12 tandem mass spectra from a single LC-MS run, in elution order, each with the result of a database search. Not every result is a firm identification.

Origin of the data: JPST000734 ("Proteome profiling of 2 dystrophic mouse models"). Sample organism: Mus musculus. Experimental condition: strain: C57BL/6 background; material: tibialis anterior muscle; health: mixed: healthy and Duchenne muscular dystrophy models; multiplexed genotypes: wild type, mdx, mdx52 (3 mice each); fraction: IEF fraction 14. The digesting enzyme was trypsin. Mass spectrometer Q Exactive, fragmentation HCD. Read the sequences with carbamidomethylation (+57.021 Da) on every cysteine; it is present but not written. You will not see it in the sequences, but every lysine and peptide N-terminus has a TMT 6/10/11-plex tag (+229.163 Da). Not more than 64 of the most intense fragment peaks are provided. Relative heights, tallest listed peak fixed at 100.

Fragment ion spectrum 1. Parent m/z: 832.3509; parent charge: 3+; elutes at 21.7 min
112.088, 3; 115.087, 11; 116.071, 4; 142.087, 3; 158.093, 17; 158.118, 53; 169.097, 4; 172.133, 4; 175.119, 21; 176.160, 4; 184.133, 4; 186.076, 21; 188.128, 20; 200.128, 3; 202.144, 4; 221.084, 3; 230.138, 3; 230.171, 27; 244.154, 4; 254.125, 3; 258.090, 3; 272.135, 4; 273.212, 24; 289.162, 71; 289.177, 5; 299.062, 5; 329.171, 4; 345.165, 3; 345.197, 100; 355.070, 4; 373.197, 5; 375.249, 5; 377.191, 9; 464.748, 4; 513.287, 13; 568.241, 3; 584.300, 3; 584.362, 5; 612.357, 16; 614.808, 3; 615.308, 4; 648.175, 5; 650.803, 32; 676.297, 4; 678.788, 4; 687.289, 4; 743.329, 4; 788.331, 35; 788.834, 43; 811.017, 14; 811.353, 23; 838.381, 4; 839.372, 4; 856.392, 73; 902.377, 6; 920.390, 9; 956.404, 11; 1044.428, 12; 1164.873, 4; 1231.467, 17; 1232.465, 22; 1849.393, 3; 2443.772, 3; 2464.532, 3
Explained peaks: y1 at 175.119, y3 at 289.162, y7 at 676.297, y9 at 920.390, b1 at 345.197, b3 at 513.287, b4 at 612.357, b6++ at 464.748, b9++ at 650.803, b11++ at 788.331, y1-NH3 at 158.093, y3-NH3 at 272.135, y9-CH4SO at 856.392, y9-H2O at 902.377, a4 at 584.362, precursor-CH4SO+++ at 811.017, internal PAVCR at 584.300, internal PCDCD at 648.175, imm. R-NH3 at 112.088, intact tag at 230.171, b11++ isotope at 788.834, precursor-CH4SO+++ isotope at 811.353
Possible peptides:
1. DPAVCRPCDCDPM[+15.9949]GSQDGGR, 0.90

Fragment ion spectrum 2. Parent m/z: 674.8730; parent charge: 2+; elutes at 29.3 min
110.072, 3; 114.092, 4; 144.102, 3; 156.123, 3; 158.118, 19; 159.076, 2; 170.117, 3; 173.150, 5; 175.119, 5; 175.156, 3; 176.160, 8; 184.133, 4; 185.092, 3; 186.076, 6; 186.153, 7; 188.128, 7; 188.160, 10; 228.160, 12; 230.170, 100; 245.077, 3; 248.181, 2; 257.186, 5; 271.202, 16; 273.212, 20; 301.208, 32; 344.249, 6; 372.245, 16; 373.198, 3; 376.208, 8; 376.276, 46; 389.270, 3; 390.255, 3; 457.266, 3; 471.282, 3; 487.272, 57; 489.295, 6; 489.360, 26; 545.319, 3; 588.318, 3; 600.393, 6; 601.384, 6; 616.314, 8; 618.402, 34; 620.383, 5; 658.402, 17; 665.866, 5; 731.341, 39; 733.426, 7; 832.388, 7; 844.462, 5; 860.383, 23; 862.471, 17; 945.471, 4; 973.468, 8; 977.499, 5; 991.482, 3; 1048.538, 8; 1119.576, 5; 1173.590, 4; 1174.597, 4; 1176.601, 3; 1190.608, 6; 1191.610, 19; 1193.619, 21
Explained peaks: y1 at 376.276, y2 at 489.360, y3 at 618.402, y4 at 733.426, y5 at 862.471, y6 at 977.499, y7 at 1048.538, b1 at 301.208, b2 at 372.245, b3 at 487.272, b4 at 616.314, b5 at 731.341, b6 at 860.383, b7 at 973.468, y3-H2O at 600.393, y5-H2O at 844.462, a1 at 273.212, a2 at 344.249, a4 at 588.318, a6 at 832.388, a7 at 945.471, precursor-H2O++ at 665.866, internal DE at 245.077, intact tag at 230.170
Possible peptides:
1. AADEDELK, 0.99

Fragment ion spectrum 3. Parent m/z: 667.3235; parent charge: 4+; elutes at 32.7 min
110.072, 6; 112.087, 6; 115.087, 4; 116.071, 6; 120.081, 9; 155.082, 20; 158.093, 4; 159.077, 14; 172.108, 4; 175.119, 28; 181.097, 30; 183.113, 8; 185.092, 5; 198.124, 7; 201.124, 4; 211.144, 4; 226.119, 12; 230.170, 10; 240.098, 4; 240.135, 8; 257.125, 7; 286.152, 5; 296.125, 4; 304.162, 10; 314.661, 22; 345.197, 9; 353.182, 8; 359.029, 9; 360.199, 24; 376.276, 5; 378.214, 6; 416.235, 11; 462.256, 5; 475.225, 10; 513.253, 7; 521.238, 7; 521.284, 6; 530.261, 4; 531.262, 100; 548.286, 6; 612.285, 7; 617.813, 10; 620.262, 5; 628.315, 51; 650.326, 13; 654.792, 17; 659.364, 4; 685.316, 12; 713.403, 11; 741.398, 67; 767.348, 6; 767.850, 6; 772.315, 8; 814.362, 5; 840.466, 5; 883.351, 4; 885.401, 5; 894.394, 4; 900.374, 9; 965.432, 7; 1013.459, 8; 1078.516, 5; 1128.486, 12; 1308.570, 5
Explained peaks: y1 at 175.119, y3 at 360.199, y4 at 475.225, y5 at 612.285, y6 at 772.315, y7 at 900.374, y8 at 1013.459, y9 at 1128.486, b1 at 345.197, b2 at 416.235, b3 at 531.262, b4 at 628.315, b5 at 741.398, b6 at 840.466, y1-NH3 at 158.093, y7-NH3 at 883.351, y11-CH4SO at 1308.570, b3-H2O at 513.253, a5 at 713.403, internal PG at 155.082, internal TG at 159.077, internal VT-H2O at 183.113, internal VT at 201.124, internal PL at 211.144, internal GAP at 226.119, imm. H at 110.072, imm. R-NH3 at 112.087, intact tag at 230.170
Possible peptides:
1. DADPLVTGAPGAPM[+15.9949]DLQCHDANR, 0.90

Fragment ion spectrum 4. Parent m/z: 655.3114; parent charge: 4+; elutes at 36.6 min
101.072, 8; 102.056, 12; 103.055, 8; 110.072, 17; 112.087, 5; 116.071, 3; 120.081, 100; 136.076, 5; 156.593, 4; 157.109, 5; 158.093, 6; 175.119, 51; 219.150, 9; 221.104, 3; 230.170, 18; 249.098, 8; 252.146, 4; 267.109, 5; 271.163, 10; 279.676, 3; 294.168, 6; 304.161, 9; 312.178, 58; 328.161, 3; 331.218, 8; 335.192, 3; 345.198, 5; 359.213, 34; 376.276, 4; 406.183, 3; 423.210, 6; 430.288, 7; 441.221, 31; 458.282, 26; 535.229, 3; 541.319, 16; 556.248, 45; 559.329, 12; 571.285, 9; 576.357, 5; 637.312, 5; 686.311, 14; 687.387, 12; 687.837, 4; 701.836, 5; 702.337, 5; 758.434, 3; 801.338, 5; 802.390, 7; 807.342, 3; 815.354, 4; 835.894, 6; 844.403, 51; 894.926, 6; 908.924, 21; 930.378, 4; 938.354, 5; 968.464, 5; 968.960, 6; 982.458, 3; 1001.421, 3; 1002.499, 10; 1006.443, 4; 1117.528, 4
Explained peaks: y1 at 175.119, y2 at 312.178, y2++ at 156.593, y3 at 441.221, y4 at 556.248, y5++ at 328.161, y6 at 802.390, b1 at 359.213, b2 at 458.282, b3 at 559.329, b4 at 687.387, b7 at 1002.499, b8 at 1117.528, b9++ at 637.312, b10++ at 701.836, b13++ at 844.403, b14++ at 908.924, b15++ at 982.458, y1-H2O at 157.109, y1-NH3 at 158.093, y2-H2O at 294.168, y3-H2O at 423.210, b3-H2O at 541.319, b13-NH3++ at 835.894, a1 at 331.218, a2 at 430.288, internal EH-H2O at 249.098, internal EH at 267.109, imm. Q at 101.072, imm. E at 102.056, imm. H at 110.072, imm. R-NH3 at 112.087, imm. F at 120.081, intact tag at 230.170, b10++ isotope at 702.337
Possible peptides:
1. EVTQAEDDRELGDEFVDEHR, 0.99

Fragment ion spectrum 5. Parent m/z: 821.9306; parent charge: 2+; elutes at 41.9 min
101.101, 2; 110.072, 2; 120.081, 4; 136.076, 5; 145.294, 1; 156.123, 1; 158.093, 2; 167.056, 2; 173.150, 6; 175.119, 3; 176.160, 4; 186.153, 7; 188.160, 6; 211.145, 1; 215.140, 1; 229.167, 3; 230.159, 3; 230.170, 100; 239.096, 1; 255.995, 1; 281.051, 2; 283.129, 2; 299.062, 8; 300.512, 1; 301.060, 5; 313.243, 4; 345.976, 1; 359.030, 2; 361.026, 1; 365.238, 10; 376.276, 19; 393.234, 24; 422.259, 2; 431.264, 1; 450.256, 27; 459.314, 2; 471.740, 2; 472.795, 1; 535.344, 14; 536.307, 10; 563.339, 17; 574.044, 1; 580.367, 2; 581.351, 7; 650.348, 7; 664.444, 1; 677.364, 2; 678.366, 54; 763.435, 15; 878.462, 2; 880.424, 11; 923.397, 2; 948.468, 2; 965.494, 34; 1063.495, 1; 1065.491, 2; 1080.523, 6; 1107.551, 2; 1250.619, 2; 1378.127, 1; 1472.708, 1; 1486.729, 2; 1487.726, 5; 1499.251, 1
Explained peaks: y1 at 376.276, y2 at 536.307, y3 at 650.348, y4 at 763.435, y5 at 878.462, y6 at 965.494, y7 at 1080.523, y9 at 1250.619, b1 at 393.234, b2 at 450.256, b3 at 563.339, b4 at 678.366, b6 at 880.424, b8 at 1107.551, y6-NH3 at 948.468, y7-NH3 at 1063.495, a1 at 365.238, a2 at 422.259, a3 at 535.344, imm. Y at 136.076, intact tag at 230.170
Possible peptides:
1. YGLDSDLNCK, 0.99

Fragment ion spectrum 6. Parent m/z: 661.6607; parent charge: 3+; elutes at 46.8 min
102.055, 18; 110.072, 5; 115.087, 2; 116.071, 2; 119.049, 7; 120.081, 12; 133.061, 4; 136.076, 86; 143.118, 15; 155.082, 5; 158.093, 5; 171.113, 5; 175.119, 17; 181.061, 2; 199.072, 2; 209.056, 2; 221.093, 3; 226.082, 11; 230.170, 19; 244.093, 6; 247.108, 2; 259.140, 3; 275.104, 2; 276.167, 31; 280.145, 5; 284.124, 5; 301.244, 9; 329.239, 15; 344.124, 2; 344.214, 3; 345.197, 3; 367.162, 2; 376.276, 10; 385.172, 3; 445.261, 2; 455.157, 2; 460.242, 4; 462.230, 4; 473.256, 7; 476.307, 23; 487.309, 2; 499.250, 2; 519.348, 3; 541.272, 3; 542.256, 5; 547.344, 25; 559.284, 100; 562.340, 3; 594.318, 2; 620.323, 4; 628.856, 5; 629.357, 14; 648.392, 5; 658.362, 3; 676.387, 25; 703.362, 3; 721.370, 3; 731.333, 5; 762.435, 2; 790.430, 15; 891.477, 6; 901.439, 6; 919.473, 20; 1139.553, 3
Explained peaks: y1 at 175.119, y2 at 276.167, y4 at 462.230, y5 at 559.284, y5++ at 280.145, y7 at 731.333, y9 at 901.439, b1 at 329.239, b2 at 476.307, b3 at 547.344, b4 at 676.387, b5 at 790.430, b6 at 919.473, b8 at 1139.553, y1-NH3 at 158.093, y2-NH3 at 259.140, y5-H2O at 541.272, y5-NH3 at 542.256, a1 at 301.244, a3 at 519.348, a4 at 648.392, a5 at 762.435, a6 at 891.477, internal GI-CO at 143.118, internal PG at 155.082, internal GI at 171.113, internal YG at 221.093, internal EN-H2O at 226.082, internal EN at 244.093, internal PGE at 284.124, internal PGET at 385.172, imm. E at 102.055, imm. F at 120.081, imm. Y at 136.076, intact tag at 230.170
Possible peptides:
1. VFAENEYGIGDPGETR, 0.99

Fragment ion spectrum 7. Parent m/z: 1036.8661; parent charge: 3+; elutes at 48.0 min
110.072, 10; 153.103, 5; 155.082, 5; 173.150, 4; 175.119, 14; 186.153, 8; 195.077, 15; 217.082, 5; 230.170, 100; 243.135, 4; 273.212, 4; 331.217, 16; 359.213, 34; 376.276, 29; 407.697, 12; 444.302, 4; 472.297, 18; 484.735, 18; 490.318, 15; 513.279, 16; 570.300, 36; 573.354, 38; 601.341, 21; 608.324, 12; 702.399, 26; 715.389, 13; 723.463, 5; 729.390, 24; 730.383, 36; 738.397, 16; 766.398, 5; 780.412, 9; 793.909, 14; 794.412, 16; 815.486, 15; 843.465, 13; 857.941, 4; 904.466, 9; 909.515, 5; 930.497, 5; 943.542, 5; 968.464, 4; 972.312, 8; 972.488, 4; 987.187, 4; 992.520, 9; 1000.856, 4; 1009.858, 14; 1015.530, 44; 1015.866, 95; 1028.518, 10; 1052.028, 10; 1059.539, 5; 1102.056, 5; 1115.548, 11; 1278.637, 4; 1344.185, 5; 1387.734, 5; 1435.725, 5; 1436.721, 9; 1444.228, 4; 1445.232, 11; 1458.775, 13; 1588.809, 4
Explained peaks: y1 at 376.276, y2 at 490.318, y4 at 766.398, b1 at 359.213, b2 at 472.297, b3 at 601.341, b4 at 730.383, b5 at 843.465, b6 at 930.497, b7 at 1059.539, b8++ at 608.324, b10++ at 729.390, b11++ at 793.909, b13++ at 857.941, b16++ at 972.488, b19++ at 1115.548, y3-CH4SO at 573.354, y4-CH4SO at 702.399, y5-CH4SO at 815.486, y6-CH4SO at 943.542, y12-CH4SO at 1387.734, y13-CH4SO at 1458.775, a1 at 331.217, a2 at 444.302, precursor-CH4SO+++ at 1015.530, intact tag at 230.170, b11++ isotope at 794.412, precursor-CH4SO+++ isotope at 1015.866
Possible peptides:
1. ELEEISERLEEAGGATSAQIEM[+15.9949]NK, 0.99

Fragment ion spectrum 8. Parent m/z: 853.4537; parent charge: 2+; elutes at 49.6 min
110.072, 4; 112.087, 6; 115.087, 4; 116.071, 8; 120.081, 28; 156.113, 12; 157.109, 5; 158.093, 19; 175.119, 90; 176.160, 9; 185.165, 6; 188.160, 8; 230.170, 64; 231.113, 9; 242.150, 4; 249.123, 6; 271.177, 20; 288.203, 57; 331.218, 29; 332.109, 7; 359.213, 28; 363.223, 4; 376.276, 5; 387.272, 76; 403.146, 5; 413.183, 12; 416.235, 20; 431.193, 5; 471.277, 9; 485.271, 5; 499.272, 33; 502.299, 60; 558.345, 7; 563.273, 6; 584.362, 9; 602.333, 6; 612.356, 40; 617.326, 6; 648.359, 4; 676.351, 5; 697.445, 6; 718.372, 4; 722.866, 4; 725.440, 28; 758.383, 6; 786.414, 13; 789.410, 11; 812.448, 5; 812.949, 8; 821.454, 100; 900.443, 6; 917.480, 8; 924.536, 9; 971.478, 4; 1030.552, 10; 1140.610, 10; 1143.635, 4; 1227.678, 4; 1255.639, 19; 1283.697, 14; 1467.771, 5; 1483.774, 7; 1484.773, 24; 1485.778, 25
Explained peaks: y1 at 175.119, y2 at 288.203, y3 at 387.272, y4 at 502.299, y5 at 617.326, y6 at 718.372, y7 at 789.410, y9 at 1030.552, y10 at 1143.635, b1 at 359.213, b2 at 416.235, b3 at 563.273, b4 at 676.351, y1-H2O at 157.109, y1-NH3 at 158.093, y2-NH3 at 271.177, y4-NH3 at 485.271, y8-NH3 at 900.443, y12-CH4SO at 1283.697, b3-CH4SO at 499.272, b4-CH4SO at 612.356, b5-CH4SO at 725.440, b7-CH4SO at 924.536, b9-CH4SO at 1140.610, b10-CH4SO at 1255.639, a1 at 331.218, a4 at 648.359, precursor-CH4SO++ at 821.454, internal LQ at 242.150, internal TDD at 332.109, internal ATDD at 403.146, imm. R-NH3 at 112.087, intact tag at 230.170
Possible peptides:
1. EGM[+15.9949]LLQATDDVLR, 0.99

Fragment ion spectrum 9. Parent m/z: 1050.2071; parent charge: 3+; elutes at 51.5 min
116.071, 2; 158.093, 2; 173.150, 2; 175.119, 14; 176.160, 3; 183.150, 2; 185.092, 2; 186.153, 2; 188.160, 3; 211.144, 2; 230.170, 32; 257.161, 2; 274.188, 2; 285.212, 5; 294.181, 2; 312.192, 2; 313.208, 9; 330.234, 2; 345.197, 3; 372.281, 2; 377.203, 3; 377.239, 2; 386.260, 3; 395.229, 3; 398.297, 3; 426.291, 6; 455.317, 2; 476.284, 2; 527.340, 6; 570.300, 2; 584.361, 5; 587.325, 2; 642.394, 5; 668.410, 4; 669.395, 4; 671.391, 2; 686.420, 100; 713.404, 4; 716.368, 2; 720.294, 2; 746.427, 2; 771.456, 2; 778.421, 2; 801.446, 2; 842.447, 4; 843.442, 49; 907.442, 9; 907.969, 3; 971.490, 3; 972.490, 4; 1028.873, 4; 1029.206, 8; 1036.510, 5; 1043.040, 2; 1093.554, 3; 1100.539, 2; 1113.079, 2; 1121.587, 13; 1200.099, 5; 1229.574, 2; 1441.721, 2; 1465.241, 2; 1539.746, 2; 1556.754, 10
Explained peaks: y1 at 175.119, y2 at 274.188, y4 at 476.284, y6 at 686.420, y7 at 801.446, y17++ at 1121.587, b1 at 377.203, b7 at 907.442, y1-NH3 at 158.093, y2-NH3 at 257.161, y6-H2O at 668.410, y6-NH3 at 669.395, y17-NH3++ at 1113.079, b2-CH4SO at 426.291, b3-CH4SO at 527.340, b4-CH4SO at 584.361, b5-CH4SO at 671.391, b7-CH4SO at 843.442, precursor-CH4SO+++ at 1028.873, internal PLT-H2O at 294.181, internal PLT at 312.192, internal PKEE at 713.404, internal PKEEE at 842.447, internal PKEEEE at 971.490, intact tag at 230.170, precursor-CH4SO+++ isotope at 1029.206
Possible peptides:
1. M[+15.9949]LTGSGDPKEEEEEELVDPLTTVR, 0.90

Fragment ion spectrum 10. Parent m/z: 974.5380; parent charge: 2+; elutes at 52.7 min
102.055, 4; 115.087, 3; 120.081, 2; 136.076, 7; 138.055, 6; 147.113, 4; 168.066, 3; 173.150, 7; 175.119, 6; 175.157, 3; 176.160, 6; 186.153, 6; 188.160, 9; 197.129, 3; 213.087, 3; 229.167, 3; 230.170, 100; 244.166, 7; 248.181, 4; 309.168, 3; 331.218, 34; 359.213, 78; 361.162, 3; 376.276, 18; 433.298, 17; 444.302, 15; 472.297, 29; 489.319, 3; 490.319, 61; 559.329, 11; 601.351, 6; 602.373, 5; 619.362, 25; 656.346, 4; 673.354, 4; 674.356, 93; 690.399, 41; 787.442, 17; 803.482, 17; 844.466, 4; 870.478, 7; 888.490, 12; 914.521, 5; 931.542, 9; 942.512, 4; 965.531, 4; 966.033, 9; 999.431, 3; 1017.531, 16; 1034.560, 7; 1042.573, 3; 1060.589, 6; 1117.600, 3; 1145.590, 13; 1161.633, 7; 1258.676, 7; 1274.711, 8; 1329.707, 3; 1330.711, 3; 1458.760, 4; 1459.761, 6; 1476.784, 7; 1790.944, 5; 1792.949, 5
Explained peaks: y1 at 376.276, y5 at 888.490, y6 at 1017.531, y8 at 1258.676, y10 at 1476.784, b1 at 359.213, b2 at 472.297, b4 at 690.399, b6 at 931.542, b7 at 1060.589, y3-NH3 at 619.362, y5-H2O at 870.478, y10-H2O at 1458.760, y10-NH3 at 1459.761, b6-NH3 at 914.521, b7-H2O at 1042.573, a1 at 331.218, a2 at 444.302, precursor-H2O++ at 965.531, precursor-NH3++ at 966.033, imm. E at 102.055, imm. F at 120.081, intact tag at 230.170
Possible peptides:
1. EIAFQLEHDLM[+15.9949]K, 0.20
2. EIAFQLHEDLM[+15.9949]K, 0.20
3. EIFAQLHEDLM[+15.9949]K, 0.15
4. EIAFLQHEDLM[+15.9949]K, 0.15
5. another sequence or form, 0.30
The peaks leave doubt about the order of one residue pair.

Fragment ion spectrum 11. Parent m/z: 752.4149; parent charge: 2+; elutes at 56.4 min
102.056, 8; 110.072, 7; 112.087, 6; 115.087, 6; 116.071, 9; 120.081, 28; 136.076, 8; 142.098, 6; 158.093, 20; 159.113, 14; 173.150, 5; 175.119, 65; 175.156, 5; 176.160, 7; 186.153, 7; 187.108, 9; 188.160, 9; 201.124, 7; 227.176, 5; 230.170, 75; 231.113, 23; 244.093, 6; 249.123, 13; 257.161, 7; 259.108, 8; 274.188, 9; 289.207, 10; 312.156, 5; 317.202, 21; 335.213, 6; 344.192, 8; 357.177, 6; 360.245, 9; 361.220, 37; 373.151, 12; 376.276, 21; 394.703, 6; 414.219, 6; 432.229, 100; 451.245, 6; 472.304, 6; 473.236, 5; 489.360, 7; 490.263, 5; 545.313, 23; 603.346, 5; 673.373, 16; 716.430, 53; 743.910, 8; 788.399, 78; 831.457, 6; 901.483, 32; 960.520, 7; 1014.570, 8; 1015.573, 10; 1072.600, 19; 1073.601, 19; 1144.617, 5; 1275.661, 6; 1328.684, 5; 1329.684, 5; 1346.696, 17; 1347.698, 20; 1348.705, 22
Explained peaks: y1 at 175.119, y2 at 274.188, y3 at 361.220, y4 at 490.263, y5 at 603.346, y6 at 716.430, y7 at 831.457, y9 at 1072.600, b1 at 317.202, b2 at 432.229, b3 at 545.313, b4 at 673.373, b5 at 788.399, b6 at 901.483, b7 at 1014.570, y1-NH3 at 158.093, y2-NH3 at 257.161, y3-NH3 at 344.192, y4-NH3 at 473.236, b2-H2O at 414.219, a1 at 289.207, internal SV-CO at 159.113, internal SV at 187.108, internal LL at 227.176, internal QD at 244.093, internal DIQ at 357.177, imm. E at 102.056, imm. R-NH3 at 112.087, intact tag at 230.170, b7 isotope at 1015.573, y9 isotope at 1073.601
Possible peptides:
1. SDIQDLLESVR, 0.99

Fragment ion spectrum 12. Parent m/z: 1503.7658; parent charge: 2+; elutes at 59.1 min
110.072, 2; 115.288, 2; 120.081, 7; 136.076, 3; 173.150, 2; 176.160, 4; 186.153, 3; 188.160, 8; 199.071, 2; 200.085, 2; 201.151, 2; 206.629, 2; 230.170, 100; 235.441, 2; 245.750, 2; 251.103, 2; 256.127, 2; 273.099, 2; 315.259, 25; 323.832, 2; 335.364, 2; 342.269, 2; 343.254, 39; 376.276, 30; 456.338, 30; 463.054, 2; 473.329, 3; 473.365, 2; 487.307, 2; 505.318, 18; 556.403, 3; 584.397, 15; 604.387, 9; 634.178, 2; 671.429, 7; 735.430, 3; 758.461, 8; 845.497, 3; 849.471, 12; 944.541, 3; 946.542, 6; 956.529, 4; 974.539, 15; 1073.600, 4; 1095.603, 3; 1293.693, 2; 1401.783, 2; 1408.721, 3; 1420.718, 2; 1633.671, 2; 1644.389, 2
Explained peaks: y1 at 376.276, y2 at 505.318, y3 at 604.387, y4 at 735.430, y5 at 849.471, y7 at 1095.603, b1 at 343.254, b2 at 456.338, b3 at 584.397, b4 at 671.429, b5 at 758.461, b6 at 845.497, b7 at 974.539, b8 at 1073.600, b10 at 1293.693, b11 at 1408.721, y2-H2O at 487.307, b7-H2O at 956.529, a1 at 315.259, a3 at 556.403, a7 at 946.542, imm. F at 120.081, imm. Y at 136.076, intact tag at 230.170
Possible peptides:
1. ILQSSSEVGYDAM[+15.9949]LGDFVNMVEK, 0.99